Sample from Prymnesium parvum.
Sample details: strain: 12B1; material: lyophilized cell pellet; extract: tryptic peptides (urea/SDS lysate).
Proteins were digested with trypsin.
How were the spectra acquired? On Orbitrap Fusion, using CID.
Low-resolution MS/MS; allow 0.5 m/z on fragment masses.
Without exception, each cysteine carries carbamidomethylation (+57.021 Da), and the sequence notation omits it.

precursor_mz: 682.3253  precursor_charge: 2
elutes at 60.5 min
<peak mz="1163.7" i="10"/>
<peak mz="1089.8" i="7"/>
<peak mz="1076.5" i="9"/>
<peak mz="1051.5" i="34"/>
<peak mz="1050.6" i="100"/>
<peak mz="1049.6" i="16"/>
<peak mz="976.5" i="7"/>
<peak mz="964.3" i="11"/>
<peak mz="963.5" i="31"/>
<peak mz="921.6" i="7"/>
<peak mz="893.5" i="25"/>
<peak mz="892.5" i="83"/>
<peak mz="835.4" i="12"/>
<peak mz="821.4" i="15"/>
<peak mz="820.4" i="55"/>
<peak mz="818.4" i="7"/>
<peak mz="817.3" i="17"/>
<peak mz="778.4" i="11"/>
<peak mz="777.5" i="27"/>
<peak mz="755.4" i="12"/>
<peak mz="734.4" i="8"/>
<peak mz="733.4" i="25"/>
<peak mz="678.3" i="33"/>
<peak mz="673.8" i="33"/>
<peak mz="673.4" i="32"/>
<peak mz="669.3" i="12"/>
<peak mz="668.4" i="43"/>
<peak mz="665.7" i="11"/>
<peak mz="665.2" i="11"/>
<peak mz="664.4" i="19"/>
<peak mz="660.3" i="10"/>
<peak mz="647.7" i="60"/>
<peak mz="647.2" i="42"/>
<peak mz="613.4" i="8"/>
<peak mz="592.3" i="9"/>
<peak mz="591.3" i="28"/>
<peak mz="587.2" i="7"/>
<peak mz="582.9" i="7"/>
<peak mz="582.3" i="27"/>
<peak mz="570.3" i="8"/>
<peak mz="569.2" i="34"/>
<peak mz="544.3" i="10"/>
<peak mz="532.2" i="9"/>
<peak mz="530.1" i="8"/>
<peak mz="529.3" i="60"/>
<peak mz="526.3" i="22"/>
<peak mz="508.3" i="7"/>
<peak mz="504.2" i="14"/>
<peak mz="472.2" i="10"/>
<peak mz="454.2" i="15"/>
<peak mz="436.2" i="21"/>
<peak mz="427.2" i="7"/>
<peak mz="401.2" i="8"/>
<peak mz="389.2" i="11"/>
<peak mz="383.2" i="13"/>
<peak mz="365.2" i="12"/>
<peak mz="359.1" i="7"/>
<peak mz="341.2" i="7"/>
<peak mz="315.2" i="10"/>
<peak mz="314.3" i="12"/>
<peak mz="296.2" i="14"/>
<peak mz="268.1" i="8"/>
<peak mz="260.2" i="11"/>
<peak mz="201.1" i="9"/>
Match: EAISADVSSDELK
Confidence: 0.90
Formula: C56H94N14O25
Calculated mass: 1362.6515 Da
Error: -11.3 ppm
Intensity explained: 55%
Bond coverage: 10 of 12
Protein: Uncharacterized protein (AB1Y20_008912, A0AB34K312)
Location: 607-619
Observed mass: 1362.636 Da
Order not fixed by the main ion series: E1-A2, L12-K13
Fragment matches:
b2 201.1
y2 260.2
b3-18 296.2
b3 314.3
b4-18 383.2
y3 389.2
b4 401.2
b5-18 454.2
b5 472.2
y4 504.2
b6-18 569.2
y11^2 582.3
b6 587.2
y5 591.3
y5+i 592.3
y6-18 660.3
b7-18 668.4
b7-18+i 669.3
p-18^2 673.4
y6 678.3
b8-18 755.4
y7 777.5
y7+i 778.4
y8 892.5
y8+i 893.5
y9 963.5
y9+i 964.3
y10 1050.6
y10+i 1051.5
a11 1076.5
y11 1163.7